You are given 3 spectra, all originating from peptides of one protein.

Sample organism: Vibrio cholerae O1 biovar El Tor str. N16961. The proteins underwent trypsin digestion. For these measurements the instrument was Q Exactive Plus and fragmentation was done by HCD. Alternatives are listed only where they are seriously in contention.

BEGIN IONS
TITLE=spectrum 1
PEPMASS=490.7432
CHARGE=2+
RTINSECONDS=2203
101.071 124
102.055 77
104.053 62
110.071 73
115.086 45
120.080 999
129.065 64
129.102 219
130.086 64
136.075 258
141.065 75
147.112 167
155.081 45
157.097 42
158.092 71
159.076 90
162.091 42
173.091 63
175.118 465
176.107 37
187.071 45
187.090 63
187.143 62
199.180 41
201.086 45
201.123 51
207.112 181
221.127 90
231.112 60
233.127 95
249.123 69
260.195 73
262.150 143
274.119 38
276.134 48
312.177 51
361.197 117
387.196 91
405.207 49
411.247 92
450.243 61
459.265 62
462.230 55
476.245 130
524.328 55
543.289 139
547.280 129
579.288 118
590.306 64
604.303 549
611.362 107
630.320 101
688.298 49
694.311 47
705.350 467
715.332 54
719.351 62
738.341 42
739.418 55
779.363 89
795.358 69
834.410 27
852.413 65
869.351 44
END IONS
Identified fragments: 120.080 (F immonium), 604.303 (y6), 705.350 (y7), 175.118 (y1), 476.245 (y4), 547.280 (y5), 101.071 (a2), 387.196 (y3-H2O), 159.076 (internal-TG), 221.127 (internal-FT-CO), 102.055 (E immonium), 141.065 (internal-TG-H2O), 158.092 (y1-NH3), 249.123 (internal-FT), 852.413 (y8), 129.065 (b2), 173.091 (internal-AT), 231.112 (internal-FT-H2O), 462.230 (y9²⁺), 405.207 (y3), 276.134 (b3), 155.081 (internal-AT-H2O), 834.410 (y8-H2O)
Candidate peptides:
1. GAFTGAATER, near certain

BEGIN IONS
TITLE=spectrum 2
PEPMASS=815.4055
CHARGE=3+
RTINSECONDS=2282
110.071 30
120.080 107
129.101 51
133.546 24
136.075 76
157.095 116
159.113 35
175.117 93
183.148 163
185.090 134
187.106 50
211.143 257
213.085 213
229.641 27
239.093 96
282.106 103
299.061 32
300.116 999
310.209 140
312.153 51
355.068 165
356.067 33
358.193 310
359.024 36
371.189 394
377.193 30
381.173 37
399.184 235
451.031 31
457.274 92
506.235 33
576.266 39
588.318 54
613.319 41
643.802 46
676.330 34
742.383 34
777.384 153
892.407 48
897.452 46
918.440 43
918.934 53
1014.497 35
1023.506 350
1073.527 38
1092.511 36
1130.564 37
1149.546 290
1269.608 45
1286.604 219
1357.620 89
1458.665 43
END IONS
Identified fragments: 300.116 (b3), 371.189 (a4), 1023.506 (y19²⁺), 1149.546 (y11), 211.143 (internal-PI), 399.184 (b4), 1286.604 (y12), 213.085 (internal-PD), 183.148 (internal-PI-CO), 777.384 (y7), 310.209 (internal-VPI), 185.090 (b2), 157.095 (a2), 120.080 (F immonium), 282.106 (b3-H2O), 175.117 (y1), 457.274 (internal-PIVF), 588.318 (internal-PIVFM), 918.934 (y17²⁺ iso1), 312.153 (internal-PDV), 892.407 (y8), 643.802 (y12²⁺), 918.440 (y17²⁺), 381.173 (b4-H2O), 1014.497 (y19-H2O²⁺), 506.235 (y4), 377.193 (y3), 110.071 (H immonium)
Candidate peptides:
1. SPDVPIVFMTAHGSIDTAVEAMR, near certain

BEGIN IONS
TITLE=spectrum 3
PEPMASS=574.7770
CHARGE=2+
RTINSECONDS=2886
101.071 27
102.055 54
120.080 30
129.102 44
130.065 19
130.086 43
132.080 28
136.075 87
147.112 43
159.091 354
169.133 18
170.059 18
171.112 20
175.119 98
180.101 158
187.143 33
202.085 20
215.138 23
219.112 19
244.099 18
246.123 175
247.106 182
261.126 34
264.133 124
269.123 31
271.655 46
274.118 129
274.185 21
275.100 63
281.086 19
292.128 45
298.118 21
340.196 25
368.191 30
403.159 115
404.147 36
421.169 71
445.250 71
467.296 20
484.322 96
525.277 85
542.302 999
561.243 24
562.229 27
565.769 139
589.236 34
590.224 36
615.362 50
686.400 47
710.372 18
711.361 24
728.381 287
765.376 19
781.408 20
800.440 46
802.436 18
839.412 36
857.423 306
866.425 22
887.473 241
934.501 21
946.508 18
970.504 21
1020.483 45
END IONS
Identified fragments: 542.302 (y5), 159.091 (W immonium), 857.423 (y7), 728.381 (y6), 565.769 (precursor-H2O²⁺), 274.118 (b2-H2O), 264.133 (a2), 403.159 (b3-H2O), 175.119 (y1), 136.075 (Y immonium), 525.277 (y5-NH3), 445.250 (y4), 421.169 (b3), 275.100 (b2-NH3), 102.055 (E immonium), 271.655 (y5²⁺), 1020.483 (y8), 292.128 (b2), 404.147 (b3-NH3), 839.412 (y7-H2O), 590.224 (b4-NH3), 589.236 (b4-H2O), 269.123 (internal-PGN), 368.191 (internal-PGNV), 101.071 (a1), 711.361 (y6-NH3), 274.185 (y2)
Candidate peptides:
1. QYEWPGNVR, near certain

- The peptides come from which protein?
  Regulatory protein LuxO (luxO, Q9KT84).

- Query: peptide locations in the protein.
  SPDVPIVFMTAHGSIDTAVEAMR (66-88), GAFTGAATER (207-216), QYEWPGNVR (342-350).

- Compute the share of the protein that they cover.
  Coverage 9% (42/455 residues).